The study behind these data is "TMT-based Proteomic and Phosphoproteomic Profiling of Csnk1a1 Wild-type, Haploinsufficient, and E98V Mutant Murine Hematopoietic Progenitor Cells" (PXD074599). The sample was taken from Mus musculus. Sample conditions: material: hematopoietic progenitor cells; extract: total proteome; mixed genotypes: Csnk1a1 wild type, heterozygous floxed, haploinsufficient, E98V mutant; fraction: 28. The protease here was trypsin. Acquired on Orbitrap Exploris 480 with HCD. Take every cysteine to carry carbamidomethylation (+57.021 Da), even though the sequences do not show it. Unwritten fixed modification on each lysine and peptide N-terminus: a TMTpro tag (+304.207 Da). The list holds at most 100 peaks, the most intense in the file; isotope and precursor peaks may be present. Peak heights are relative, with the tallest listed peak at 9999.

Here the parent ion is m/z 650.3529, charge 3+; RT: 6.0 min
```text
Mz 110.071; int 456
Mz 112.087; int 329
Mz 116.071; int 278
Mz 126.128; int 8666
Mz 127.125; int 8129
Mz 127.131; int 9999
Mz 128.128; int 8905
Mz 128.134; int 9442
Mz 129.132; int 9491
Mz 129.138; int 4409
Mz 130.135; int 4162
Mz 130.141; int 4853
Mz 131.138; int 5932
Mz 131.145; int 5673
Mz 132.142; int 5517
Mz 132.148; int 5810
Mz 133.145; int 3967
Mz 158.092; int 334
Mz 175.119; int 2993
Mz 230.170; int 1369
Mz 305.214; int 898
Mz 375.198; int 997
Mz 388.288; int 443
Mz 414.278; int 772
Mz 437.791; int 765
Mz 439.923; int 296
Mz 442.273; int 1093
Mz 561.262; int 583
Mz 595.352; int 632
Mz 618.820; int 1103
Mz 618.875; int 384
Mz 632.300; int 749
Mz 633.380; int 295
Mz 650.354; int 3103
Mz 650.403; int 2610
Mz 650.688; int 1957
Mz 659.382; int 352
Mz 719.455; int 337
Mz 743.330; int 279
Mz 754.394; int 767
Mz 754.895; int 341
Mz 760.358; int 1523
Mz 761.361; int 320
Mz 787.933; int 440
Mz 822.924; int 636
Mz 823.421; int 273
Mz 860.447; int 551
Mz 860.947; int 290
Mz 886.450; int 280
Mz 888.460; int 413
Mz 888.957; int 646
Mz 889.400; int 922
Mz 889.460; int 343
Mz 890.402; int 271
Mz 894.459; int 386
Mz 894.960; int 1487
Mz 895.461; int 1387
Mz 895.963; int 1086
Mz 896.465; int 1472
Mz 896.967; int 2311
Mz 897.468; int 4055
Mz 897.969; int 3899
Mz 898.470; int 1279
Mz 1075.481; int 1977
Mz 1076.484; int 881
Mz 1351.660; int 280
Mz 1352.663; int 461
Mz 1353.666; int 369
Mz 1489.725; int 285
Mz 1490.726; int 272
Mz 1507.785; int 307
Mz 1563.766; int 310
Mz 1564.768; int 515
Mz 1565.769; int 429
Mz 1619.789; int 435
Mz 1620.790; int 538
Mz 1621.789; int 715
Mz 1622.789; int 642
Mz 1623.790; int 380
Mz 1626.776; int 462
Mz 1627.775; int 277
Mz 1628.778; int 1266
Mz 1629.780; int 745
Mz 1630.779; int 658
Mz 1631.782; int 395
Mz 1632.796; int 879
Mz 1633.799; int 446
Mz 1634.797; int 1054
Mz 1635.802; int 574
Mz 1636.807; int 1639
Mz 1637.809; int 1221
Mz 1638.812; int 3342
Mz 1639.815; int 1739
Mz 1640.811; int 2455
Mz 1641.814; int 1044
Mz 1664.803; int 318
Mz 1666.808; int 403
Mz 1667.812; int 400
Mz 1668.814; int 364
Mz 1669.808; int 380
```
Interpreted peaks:
110.071: imm H
112.087: imm R-NH3
126.128: reporter
127.125: reporter
127.131: reporter
128.128: reporter
128.134: reporter
129.132: reporter
129.138: reporter
130.135: reporter
130.141: reporter
131.138: reporter
131.145: reporter
132.142: reporter
132.148: reporter
133.145: reporter
158.092: y1-NH3
175.119: y1
305.214: cleaved tag
375.198: y3
414.278: a1
437.791: b2^2+
442.273: b1
561.262: y5
595.352: b4^2+
632.300: y6
650.354: prec^3+
650.688: prec^3+ 13C
659.382: b5^2+
743.330: y7-NH3
754.394: y10^2+
754.895: y10^2+ 13C
760.358: y7
761.361: y7 13C
787.933: b8^2+
889.400: y8
890.402: y8 13C
1075.481: y9
1076.484: y9 13C
1507.785: y10
Assignment: HKWEQAGEAER [0.99]
PTMs: only the fixed ones
Precursor error: -2.2 ppm
Explained intensity: 69%
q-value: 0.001
Neutral mass: 1948.037 Da